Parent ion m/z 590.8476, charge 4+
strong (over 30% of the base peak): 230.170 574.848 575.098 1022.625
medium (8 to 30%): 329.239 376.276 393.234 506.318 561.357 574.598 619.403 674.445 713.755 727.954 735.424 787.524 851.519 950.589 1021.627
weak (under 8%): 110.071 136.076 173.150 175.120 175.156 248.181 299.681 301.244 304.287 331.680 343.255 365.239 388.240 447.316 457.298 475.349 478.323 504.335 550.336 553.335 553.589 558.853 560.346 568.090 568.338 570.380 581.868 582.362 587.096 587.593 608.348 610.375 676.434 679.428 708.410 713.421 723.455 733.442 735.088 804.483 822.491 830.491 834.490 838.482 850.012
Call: [TMT6plex]-M[Oxidation]ERPFPGIK[TMT6plex]PEEVK[TMT6plex] (90%)
Modified residues: a TMT 6/10/11-plex tag on the N-terminus, oxidation on M1, a TMT 6/10/11-plex tag on K9 and a TMT 6/10/11-plex tag on K14
Precursor mass error: +3.0 ppm
Backbone bonds with an ion: 7 of 13
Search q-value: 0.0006
Neutral mass: 2359.361 Da
Order not fixed by the main ion series: M1-R3, P4-F5, G7-K9
Peak assignments: 230.170 is cleaved tag; 331.680 is b3^2+; 376.276 is y1; 475.349 is y2; 574.848 is prec-CH4SO^4+; 575.098 is prec-CH4SO^4+ iso1; 679.428 is y8^2+; 727.954 is y9^2+; 733.442 is y4; 830.491 is y5; 850.012 is y11^2+

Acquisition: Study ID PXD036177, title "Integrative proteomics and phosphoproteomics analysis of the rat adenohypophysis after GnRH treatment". Sample origin: Rattus norvegicus. The study asks how gonadotropin-releasing hormone (GnRH) stimulation changes protein abundance and protein phosphorylation in the rat adenohypophysis, in relation to FSH synthesis and secretion. Male rats received a GnRH analog (gonadorelin) or served as negative controls, three pooled replicates per group. Samples were TMT-labelled, combined, fractionated by high-pH HPLC and analysed for the proteome and an IMAC-enriched phosphoproteome. Protease for the digest: trypsin. Note that the data were acquired on Q Exactive HF with HCD fragmentation.